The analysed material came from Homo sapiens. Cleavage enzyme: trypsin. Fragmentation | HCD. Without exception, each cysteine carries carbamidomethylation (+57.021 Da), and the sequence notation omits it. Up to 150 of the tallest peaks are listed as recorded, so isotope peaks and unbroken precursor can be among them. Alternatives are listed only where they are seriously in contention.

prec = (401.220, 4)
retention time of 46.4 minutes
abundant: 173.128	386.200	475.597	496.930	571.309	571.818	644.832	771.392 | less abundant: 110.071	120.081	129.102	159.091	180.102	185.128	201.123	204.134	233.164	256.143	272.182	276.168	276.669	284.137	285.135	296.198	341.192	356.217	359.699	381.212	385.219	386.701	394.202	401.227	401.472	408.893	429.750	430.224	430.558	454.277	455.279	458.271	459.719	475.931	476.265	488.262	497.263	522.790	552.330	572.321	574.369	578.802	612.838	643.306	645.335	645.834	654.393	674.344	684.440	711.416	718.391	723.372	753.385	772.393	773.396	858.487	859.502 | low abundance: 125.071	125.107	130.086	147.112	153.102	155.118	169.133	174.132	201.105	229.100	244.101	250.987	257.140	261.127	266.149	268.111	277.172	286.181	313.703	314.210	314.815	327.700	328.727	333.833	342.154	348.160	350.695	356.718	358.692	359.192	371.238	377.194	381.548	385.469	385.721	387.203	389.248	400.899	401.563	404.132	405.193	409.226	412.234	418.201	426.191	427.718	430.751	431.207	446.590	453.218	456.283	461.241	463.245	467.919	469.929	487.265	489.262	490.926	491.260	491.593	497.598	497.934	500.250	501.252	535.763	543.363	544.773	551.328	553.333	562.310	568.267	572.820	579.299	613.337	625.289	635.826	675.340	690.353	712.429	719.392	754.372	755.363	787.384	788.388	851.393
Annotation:
mz,ion
173.13,a2
644.83,y10(2+)
496.93,y12(3+)
201.12,b2
429.75,y7(2+)
276.17,y2
120.08,F immonium
381.21,y9(3+)
522.79,y8(2+)
645.34,y10(2+) iso1
497.26,y12(3+) iso1
858.49,y7
574.37,y5
356.22,y6(2+)
284.14,int(PW)
285.14,int(FH)
385.22,precursor-64(4+)
296.20,b3-18
256.14,int(PW-28)
430.22,y10(3+)
612.84,y10-64(2+)
159.09,W immonium
430.56,y10(3+) iso1
110.07,H immonium
645.83,y10(2+) iso2
753.39,int(PWFHGK)
461.24,b4
348.16,int(SLM(+15.99))
314.21,b3
277.17,y2 iso1
389.25,y3
497.60,y12(3+) iso2
257.14,int(FH-28)
568.27,int(PWFH)
261.13,int(LM(+15.99))
467.92,y11(3+)
625.29,int(PWFHG)
497.93,y12(3+) iso3
613.34,y10-64(2+) iso1
562.31,y9-18(2+)
385.47,precursor-64(4+) iso1
385.72,precursor-64(4+) iso2
381.55,y9(3+) iso1
371.24,y3-18
431.21,int(PWF)
356.72,y6(2+) iso1
635.83,y10-18(2+)
174.13,a2 iso1
342.15,int(FHG)
Likeliest peptide: LSLM(+15.99)PWFHGKITR, probability 99%
Modified residues: oxidation on M4 | Chemical formula: C75H116N20O17S | Explained intensity: 36% | Protein: Tyrosine-protein kinase CSK (CSK, P41240) | Position in protein: 77-89 | Precursor neutral mass: 1600.851 Da